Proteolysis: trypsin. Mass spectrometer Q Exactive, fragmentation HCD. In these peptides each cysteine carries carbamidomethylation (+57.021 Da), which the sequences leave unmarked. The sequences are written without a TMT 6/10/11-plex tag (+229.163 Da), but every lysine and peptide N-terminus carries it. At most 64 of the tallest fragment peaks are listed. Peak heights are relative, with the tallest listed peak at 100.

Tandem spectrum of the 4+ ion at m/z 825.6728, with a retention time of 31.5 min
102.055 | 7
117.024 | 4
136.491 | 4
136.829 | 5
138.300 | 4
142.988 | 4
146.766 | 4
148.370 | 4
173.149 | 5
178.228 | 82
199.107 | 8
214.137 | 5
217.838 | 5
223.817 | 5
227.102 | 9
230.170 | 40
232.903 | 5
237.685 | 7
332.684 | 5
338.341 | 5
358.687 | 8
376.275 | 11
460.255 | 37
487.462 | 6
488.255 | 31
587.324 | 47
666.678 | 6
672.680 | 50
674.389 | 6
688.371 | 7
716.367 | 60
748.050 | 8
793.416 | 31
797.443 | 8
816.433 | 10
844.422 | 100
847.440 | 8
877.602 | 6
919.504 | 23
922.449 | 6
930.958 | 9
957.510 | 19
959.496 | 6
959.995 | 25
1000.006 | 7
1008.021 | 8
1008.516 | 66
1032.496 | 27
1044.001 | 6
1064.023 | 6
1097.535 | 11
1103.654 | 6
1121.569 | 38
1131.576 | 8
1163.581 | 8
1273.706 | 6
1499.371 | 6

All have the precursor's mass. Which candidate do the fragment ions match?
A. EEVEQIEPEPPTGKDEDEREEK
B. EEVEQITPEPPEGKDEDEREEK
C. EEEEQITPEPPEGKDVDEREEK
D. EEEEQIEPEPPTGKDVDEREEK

Candidate B. The counts of b and y ions that match are 9 for A, 14 for B, 4 for C and 4 for D.

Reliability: secure, 99%
Peak labels: 376.275 (y1+), 919.504 (y5+), 460.255 (y5++), 1163.581 (y7+), 959.995 (y12++), 1008.516 (y13++), 672.680 (y13+++), 1121.569 (y15++), 748.050 (y15+++), 488.255 (b2+), 587.324 (b3+), 716.367 (b4+), 844.422 (b5+), 957.510 (b6+), 1000.006 (y13-NH3++), 1064.023 (y14-H2O++), 688.371 (a4+), 816.433 (a5+), 199.107 (TP internal), 227.102 (PE internal), 102.055 (E immonium), 230.170 (whole tag)